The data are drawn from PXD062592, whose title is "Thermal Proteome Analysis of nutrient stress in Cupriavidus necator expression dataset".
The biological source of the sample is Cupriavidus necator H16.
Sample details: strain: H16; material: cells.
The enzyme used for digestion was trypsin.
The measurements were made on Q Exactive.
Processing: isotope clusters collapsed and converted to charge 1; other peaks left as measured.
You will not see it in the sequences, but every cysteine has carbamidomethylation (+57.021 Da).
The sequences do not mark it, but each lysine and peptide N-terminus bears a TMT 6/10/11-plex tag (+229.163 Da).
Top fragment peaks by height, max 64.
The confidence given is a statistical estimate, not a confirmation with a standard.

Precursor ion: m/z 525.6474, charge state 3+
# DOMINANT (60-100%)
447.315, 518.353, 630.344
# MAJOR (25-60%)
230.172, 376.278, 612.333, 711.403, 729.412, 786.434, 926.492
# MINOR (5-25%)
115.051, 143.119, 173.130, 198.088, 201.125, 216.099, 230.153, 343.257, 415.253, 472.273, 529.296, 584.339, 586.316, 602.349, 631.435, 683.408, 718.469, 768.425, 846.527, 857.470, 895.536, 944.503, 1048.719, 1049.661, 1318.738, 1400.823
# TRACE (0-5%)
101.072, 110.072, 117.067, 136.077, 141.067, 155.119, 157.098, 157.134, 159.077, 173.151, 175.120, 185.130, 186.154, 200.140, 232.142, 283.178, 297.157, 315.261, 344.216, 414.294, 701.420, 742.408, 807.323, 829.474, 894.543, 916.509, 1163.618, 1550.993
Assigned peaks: 376.278 [y1] | 447.315 [y2] | 518.353 [y3] | 631.435 [y4] | 718.469 [y5] | 846.527 [y7] | 344.216 [b2] | 415.253 [b3] | 472.273 [b4] | 529.296 [b5] | 630.344 [b6] | 729.412 [b7] | 786.434 [b8] | 857.470 [b9] | 944.503 [b10] | 612.333 [b6-H2O] | 711.403 [b7-H2O] | 768.425 [b8-H2O] | 926.492 [b10-H2O] | 602.349 [a6] | 701.420 [a7] | 829.474 [a9] | 916.509 [a10] | 115.051 [GG internal] | 141.067 [GT-H2O internal] | 157.098 [VG internal] | 157.134 [IA-CO internal] | 159.077 [GT internal] | 173.130 [TV-CO internal] | 185.130 [IA internal] | 198.088 [GGT-H2O internal] | 201.125 [TV internal] | 216.099 [GGT internal] | 230.172 [tag ion]
Best hit: GGAGGTVGASIAAK
Posterior probability: 99%
Modifications: only the fixed ones | Molecular formula: C62[13C]8H121N17[15N]2O21 | Calculated mass: 1573.9194 Da | Precursor error: +0.6 ppm | Matched intensity: 81% | Bond coverage: 12 of 13 | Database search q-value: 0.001 | Protein match: Probable extra-cytoplasmic solute receptor (H16_A2980, Q0K7G5) | Location: 82-95 | Protein's organism: Cupriavidus necator | Residues the ladder does not order: G1-G2